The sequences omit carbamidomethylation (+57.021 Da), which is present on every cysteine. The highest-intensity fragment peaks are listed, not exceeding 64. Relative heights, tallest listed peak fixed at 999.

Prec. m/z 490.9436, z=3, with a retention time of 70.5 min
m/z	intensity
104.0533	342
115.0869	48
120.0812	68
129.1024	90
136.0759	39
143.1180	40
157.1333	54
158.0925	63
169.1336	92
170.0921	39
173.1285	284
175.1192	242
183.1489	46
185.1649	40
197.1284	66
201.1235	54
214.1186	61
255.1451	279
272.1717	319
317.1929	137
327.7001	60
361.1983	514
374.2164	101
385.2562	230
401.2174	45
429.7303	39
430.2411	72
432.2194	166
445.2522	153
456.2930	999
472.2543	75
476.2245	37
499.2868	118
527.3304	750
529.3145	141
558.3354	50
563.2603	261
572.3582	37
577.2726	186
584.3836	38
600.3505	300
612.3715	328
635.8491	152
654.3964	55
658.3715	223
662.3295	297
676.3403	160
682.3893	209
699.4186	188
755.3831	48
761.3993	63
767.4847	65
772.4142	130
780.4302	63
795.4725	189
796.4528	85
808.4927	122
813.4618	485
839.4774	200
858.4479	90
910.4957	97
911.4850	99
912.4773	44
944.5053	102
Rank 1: KGPFVAVNMAAIPR (0.99)
Chemical formula: C67H111N19O16S | Theoretical neutral mass: 1469.8177 Da | Precursor error: -5.9 ppm | Intensity explained: 52% | Backbone bonds with an ion: 10 of 13 | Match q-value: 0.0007 | Measured neutral mass: 1469.809 Da | Order taken from the database: K1-F4
Peak labels:
104.0533,imm(M)
120.0812,imm(F)
158.0925,y(1)-NH3
175.1192,y(1)
214.1186,int VN
255.1451,y(2)-NH3
272.1717,y(2)
385.2562,y(3)
401.2174,int GPFV
430.2411,b(4)
456.2930,y(4)
527.3304,y(5)
529.3145,b(5)
572.3582,a(6)
600.3505,b(6)
658.3715,y(6)
682.3893,b(7)-NH3
699.4186,b(7)
755.3831,y(7)-NH3
772.4142,y(7)
813.4618,b(8)
944.5053,b(9)

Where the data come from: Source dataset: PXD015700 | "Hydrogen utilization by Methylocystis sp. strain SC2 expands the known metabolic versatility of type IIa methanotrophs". The sample analysed here came from Methylocystis hydrogenophila. The sample: strain: SC2; material: cells. Enzymatic digestion was performed using trypsin. For these measurements the instrument was Q Exactive.